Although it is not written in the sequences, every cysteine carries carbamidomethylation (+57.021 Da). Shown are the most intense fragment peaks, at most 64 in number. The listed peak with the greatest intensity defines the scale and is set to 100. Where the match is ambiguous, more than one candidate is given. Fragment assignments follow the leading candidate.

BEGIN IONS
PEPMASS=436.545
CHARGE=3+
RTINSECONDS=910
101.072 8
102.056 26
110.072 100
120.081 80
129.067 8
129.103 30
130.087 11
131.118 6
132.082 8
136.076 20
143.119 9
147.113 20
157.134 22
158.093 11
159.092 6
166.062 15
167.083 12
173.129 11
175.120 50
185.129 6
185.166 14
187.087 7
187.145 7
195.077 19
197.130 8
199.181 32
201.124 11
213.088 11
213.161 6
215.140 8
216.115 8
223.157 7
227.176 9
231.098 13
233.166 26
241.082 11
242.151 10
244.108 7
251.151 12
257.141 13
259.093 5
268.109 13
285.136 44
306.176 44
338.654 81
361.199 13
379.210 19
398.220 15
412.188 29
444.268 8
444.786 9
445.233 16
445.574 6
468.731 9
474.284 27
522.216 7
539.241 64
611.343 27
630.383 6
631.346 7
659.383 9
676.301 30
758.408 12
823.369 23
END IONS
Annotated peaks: {"y1+": 175.12, "y3+": 379.21, "y4+": 539.24, "y5+": 676.30, "y5++": 338.65, "y6+": 823.37, "y6++": 412.19, "y7++": 468.73, "b2+": 259.09, "y1-NH3+": 158.09, "y3-H2O+": 361.20, "y4-NH3+": 522.22, "b2-H2O+": 241.08, "a1+": 102.06, "a2+": 231.10, "internal LI-CO": 199.18, "internal LI": 227.18, "internal FH-CO": 257.14, "internal FH": 285.14, "internal IFH": 398.22, "imm H": 110.07, "imm F": 120.08}
Proposed peptide: EELIFHCGFR
Posterior probability: 99%
Not ruled out: none
Mods: only the fixed ones
Elemental formula: C59H86N16O16S
Intensity explained: 56%
Bonds covered: 7 of 9
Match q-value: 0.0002
Taxon: Homo sapiens
Residues the ladder does not order: G8-F9

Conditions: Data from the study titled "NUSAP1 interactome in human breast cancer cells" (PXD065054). The sample material stems from Homo sapiens. Sample conditions: strain: MDA-MB-231; material: cell lysate; genotype: stable Flag-NUSAP1 expression; health: triple-negative breast cancer; treatment: MG132; dose: 10 µM; time: 6 h; extract: anti-Flag immunoprecipitation. The proteins were cleaved with trypsin. Note that the data were acquired on Q Exactive HF with HCD fragmentation.